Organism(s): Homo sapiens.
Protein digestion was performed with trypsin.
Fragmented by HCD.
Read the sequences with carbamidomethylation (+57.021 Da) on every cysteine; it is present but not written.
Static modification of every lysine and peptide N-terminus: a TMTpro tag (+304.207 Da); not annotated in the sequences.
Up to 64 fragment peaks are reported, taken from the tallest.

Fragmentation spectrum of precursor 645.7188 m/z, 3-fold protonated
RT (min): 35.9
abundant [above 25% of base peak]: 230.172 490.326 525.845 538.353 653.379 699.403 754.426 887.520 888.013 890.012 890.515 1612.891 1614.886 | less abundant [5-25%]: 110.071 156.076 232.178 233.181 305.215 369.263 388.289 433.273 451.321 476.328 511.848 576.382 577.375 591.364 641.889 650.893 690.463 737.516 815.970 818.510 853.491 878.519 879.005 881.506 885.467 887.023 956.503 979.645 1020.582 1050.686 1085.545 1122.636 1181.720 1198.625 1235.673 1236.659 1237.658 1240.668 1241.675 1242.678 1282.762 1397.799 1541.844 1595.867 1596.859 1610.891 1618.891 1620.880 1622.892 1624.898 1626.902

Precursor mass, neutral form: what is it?
It is 1934.135 Da, since (m/z − 1.00728) × 3 gives that value.

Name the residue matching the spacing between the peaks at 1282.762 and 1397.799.
The residue mass of aspartate (D) is 115.027, which matches the gap of 115.037.

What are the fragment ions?
451.321 [y1]; 538.353 [y2]; 653.379 [y3]; 1085.545 [y6]; 1198.625 [y7]; 737.516 [b1]; 369.263 [b1^2+]; 1282.762 [b5]; 641.889 [b5^2+]; 1397.799 [b6]; 699.403 [b6^2+]

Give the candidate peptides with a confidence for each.
KIWM(+15.99)VDSK
Estimated confidence: 90%